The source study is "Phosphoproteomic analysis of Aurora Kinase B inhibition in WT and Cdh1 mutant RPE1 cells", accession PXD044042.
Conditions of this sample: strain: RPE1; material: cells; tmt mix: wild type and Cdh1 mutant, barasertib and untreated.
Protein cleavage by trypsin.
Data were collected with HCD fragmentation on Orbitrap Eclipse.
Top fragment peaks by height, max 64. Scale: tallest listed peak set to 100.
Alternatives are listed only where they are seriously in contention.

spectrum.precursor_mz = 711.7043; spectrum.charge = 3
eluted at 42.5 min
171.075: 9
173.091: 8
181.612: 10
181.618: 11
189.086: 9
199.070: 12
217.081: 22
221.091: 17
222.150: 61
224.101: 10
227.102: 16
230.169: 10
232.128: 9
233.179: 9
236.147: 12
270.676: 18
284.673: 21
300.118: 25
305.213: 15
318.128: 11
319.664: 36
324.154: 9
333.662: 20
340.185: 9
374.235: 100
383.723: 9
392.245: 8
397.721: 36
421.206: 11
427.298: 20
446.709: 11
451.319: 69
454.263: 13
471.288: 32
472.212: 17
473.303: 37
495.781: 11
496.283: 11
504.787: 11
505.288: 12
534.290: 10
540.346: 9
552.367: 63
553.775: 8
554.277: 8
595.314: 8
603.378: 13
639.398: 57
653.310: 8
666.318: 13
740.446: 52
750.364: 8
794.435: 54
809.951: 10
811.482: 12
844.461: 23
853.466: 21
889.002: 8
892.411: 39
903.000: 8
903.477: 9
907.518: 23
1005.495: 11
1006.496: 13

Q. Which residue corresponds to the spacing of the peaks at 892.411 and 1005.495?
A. gap=113.084; residue=leucine or isoleucine (L/I); residue mass=113.084

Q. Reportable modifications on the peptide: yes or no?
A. The answer is yes: a TMTpro tag on the N-terminus, phosphorylation on S1 and a TMTpro tag on K14.

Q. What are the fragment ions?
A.
451.32 → y1
552.37 → y2
639.40 → y3
740.45 → y4
811.48 → y5
472.21 → b1
666.32 → b3
892.41 → b5
1005.50 → b6
471.29 → b2-H3PO4
794.44 → b5-H3PO4
907.52 → b6-H3PO4
300.12 → int(TDT-H2O)
318.13 → int(TDT)
324.15 → int(PPE)
340.19 → int(PEL)
421.21 → int(PPPE)
534.29 → int(PPPEL)
653.31 → int(PPELTD)
305.21 → whole tag
1006.50 → b6 isotope

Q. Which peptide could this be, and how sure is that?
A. (tmtpro)-S(ph)PPPELTDTATSTK(tmtpro), 0.99

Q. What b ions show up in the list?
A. b1, b3, b5 and b6.

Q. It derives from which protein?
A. Proliferation marker protein Ki-67 (MKI67, P46013), residues 2588 to 2601.

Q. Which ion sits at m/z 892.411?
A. The ion observed at m/z 892.411 is b5. It represents the first 5 residues (SPPPE), charge 1+.